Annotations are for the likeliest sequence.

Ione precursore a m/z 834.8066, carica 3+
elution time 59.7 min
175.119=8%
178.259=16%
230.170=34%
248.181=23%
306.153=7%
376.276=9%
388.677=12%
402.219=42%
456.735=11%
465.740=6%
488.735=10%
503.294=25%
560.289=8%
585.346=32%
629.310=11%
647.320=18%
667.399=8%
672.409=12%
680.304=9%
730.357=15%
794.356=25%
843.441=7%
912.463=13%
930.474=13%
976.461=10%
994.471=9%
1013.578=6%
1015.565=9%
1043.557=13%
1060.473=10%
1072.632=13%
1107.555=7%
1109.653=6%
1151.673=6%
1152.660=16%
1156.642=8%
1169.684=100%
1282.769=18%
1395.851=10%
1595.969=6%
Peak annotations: 175.12 [y1 +R], 503.29 [y4 +QIS], 1072.63 [y7 +PK(+229.16)D], 1169.68 [y8 +P], 585.35 [y8²⁺], 1282.77 [y9 +I], 1395.85 [y10 +I], 1595.97 [y12 +SL], 402.22 [b2 +(+229.16)-GN(+0.98)], 560.29 [b4 +GT], 647.32 [b5 +S], 794.36 [b6 +M(+15.99)], 994.47 [b8 +IS], 1107.56 [b9 +L], 1151.67 [y8-H2O], 1152.66 [y8-NH3], 1013.58 [y16-H2O²⁺], 629.31 [b5-H2O], 730.36 [b6-CH4SO], 843.44 [b7-CH4SO], 930.47 [b8-CH4SO], 976.46 [b8-H2O], 1043.56 [b9-CH4SO], 1156.64 [b10-CH4SO], 667.40 [internal-PPK(+229.16)D], 230.17 [cleaved tag]
Best hit: (+229.16)-GN(+0.98)GTSM(+15.99)ISLIIPPK(+229.16)DQISR
Probability: 0.98
Chemical formula: C103[13C]8H190N26[15N]2O34S
Matched intensity: 76%

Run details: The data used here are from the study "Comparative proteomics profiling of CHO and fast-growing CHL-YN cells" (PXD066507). Source species: Cricetulus griseus. Conditions of this sample: tmt channels: CHO-K1-IgG cells, CHL-YN-IgG cells, lung tissue (triplicates); fraction: 24. Peptides were produced with trypsin as the protease. Instrument: Orbitrap Fusion Lumos, HCD.